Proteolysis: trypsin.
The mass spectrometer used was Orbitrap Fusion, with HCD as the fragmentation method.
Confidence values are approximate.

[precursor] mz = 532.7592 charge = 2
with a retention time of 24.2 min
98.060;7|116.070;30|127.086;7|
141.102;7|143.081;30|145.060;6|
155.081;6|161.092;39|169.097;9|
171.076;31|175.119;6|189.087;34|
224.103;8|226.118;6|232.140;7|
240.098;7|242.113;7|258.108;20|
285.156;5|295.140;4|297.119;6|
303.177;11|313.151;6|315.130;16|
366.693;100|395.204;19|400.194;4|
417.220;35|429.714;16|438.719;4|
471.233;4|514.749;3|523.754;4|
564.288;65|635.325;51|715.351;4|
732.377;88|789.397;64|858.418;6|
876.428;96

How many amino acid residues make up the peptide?
The peptide is 11 residues long.

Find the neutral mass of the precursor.
Using (m/z − 1.00728) × 2, the mass is 1063.504 Da.

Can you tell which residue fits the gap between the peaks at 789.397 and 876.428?
The residue mass of serine (S) is 87.032, which matches the gap of 87.031.

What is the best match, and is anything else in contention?
STSGPAFNAGR, high, 99%

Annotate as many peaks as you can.
175.119: y1, 232.140: y2, 303.177: y3, 417.220: y4, 564.288: y5, 635.325: y6, 732.377: y7, 366.693: y7^2, 789.397: y8, 395.204: y8^2, 876.428: y9, 438.719: y9^2, 189.087: b2, 400.194: y4-NH3, 715.351: y7-NH3, 858.418: y9-H2O, 429.714: y9-H2O^2, 171.076: b2-H2O, 258.108: b3-H2O, 315.130: b4-H2O, 161.092: a2, 523.754: precursor-H2O^2, 127.086: GP-CO internal, 141.102: PA-CO internal, 145.060: SG internal, 155.081: GP internal, 169.097: PA internal, 224.103: SGP-H2O internal, 226.118: GPA internal, 242.113: SGP internal, 313.151: SGPA internal

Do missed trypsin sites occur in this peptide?
None.

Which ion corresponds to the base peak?
m/z 366.693 is labelled y7^2, which refers to the last 7 residues (PAFNAGR), charge 2+.